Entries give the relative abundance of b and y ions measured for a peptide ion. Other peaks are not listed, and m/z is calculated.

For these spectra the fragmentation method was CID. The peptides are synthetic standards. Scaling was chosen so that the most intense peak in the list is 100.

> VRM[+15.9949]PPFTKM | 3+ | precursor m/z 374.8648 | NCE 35
* 403.212, 100 "b3"
* 526.269, 77 "y4"
* 360.691, 67 "y6++"
* 299.163, 57 "b5++"
* 250.636, 49 "b4++"
* 623.322, 40 "y5"
* 202.110, 23 "b3++"
* 379.201, 18 "y3"
* 487.268, 18 "b8++"
* 256.177, 16 "b2"
* 512.259, 15 "y8++"
* 500.265, 14 "b4"
* 150.058, 13 "y1"
* 312.165, 12 "y5++"
* 278.153, 9 "y2"
* 434.209, 9 "y7++"
* 845.434, 7 "b7"
* 423.221, 4 "b7++"
* 720.375, 4 "y6"
* 744.386, 4 "b6"
* 190.104, 1 "y3++"

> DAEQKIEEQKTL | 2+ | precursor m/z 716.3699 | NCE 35
* 650.823, 100 "b11++"
* 658.856, 67 "y11++"
* 1071.495, 52 "b9"
* 1199.590, 52 "b10"
* 943.437, 47 "b8"
* 814.394, 43 "b7"
* 685.352, 40 "b6"
* 860.472, 31 "y7"
* 600.299, 26 "b10++"
* 988.567, 24 "y8"
* 747.388, 23 "y6"
* 558.817, 20 "y9++"
* 489.303, 18 "y4"
* 361.245, 16 "y3"
* 316.114, 14 "b3"
* 444.173, 14 "b4"
* 618.346, 14 "y5"
* 233.150, 11 "y2"
* 623.338, 11 "y10++"
* 572.267, 9 "b5"
* 472.222, 8 "b8++"
* 1116.626, 6 "y9"
* 343.179, 4 "b6++"
* 536.251, 2 "b9++"

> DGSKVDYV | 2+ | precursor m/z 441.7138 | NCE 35
* 765.341, 100 "b7"
* 383.174, 36 "b7++"
* 602.278, 21 "b6"
* 281.150, 14 "y2"
* 710.372, 10 "y6"
* 623.340, 9 "y5"
* 384.200, 8 "y7++"
* 396.177, 6 "y3"
* 487.251, 5 "b5"
* 173.056, 4 "b2"
* 260.088, 4 "b3"
* 495.245, 4 "y4"
* 388.183, 3 "b4"
* 355.690, 1 "y6++"

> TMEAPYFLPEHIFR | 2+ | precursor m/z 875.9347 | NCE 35
* 798.426, 100 "y6"
* 1318.694, 62 "y10"
* 911.510, 34 "y7"
* 659.851, 32 "y10++"
* 1058.578, 21 "y8"
* 695.369, 20 "y11++"
* 953.444, 15 "b8"
* 759.891, 13 "y12++"
* 572.330, 8 "y4"
* 840.360, 8 "b7"
* 433.175, 6 "b4"
* 1221.641, 6 "y9"
* 362.138, 5 "b3"
* 658.803, 5 "b11++"
* 1389.731, 4 "y11"
* 1429.682, 4 "b12"
* 322.187, 3 "y2"
* 435.271, 3 "y3"
* 530.228, 3 "b5"
* 693.291, 3 "b6"
* 1518.774, 3 "y12"
* 611.324, 2 "y9++"
* 701.373, 2 "y5"
* 825.411, 2 "y13++"
* 1316.598, 2 "b11"
* 1576.750, 2 "b13"

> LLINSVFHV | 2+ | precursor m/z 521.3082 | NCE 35
* 815.441, 100 "y7"
* 227.175, 45 "b2"
* 702.357, 44 "y6"
* 462.769, 25 "b8++"
* 408.224, 21 "y7++"
* 588.314, 15 "y5"
* 402.214, 11 "y3"
* 454.302, 10 "b4"
* 340.259, 9 "b3"
* 501.282, 9 "y4"
* 464.766, 6 "y8++"
* 255.145, 4 "y2"
* 640.403, 4 "b6"
* 928.525, 4 "y8"
* 541.334, 3 "b5"
* 924.530, 2 "b8"

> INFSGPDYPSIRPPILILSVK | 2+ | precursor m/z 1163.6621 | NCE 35
* 1595.988, 100 "y14"
* 798.498, 97 "y14++"
* 1432.925, 97 "y13"
* 1050.099, 41 "y19++"
* 979.655, 34 "y9"
* 1347.669, 30 "b12"
* 933.048, 29 "y17++"
* 1135.756, 25 "y10"
* 731.336, 23 "b7"
* 904.538, 23 "y16++"
* 976.564, 17 "y18++"
* 884.475, 16 "b16++"
* 1041.075, 16 "b19++"
* 1090.609, 14 "b20++"
* 894.399, 13 "b8"
* 1881.027, 12 "b17"
* 1994.111, 11 "b18"
* 941.017, 10 "b17++"
* 1335.872, 10 "y12"
* 446.297, 9 "y4"
* 1654.859, 9 "b15"
* 716.966, 8 "y13++"
* 1107.120, 8 "y20++"
* 1767.943, 8 "b16"
* 1865.089, 8 "y17"
* 519.256, 6 "b5"
* 559.381, 6 "y5"
* 672.465, 6 "y6"
* 827.933, 6 "b15++"
* 997.559, 6 "b18++"
* 1248.840, 6 "y11"
* 1808.068, 6 "y16"
* 668.440, 5 "y12++"
* 1191.568, 5 "b11"
* 375.203, 3 "b3"
* 462.235, 3 "b4"
* 991.452, 3 "b9"
* 1078.484, 3 "b10"
* 1541.775, 3 "b14"
* 1711.015, 3 "y15"
* 1952.122, 3 "y18"
* 333.213, 2 "y3"
* 616.309, 2 "b6"
* 624.924, 2 "y11++"
* 771.391, 2 "b14++"
* 882.602, 2 "y8"
* 1444.722, 2 "b13"
* 568.382, 1 "y10++"
* 785.549, 1 "y7"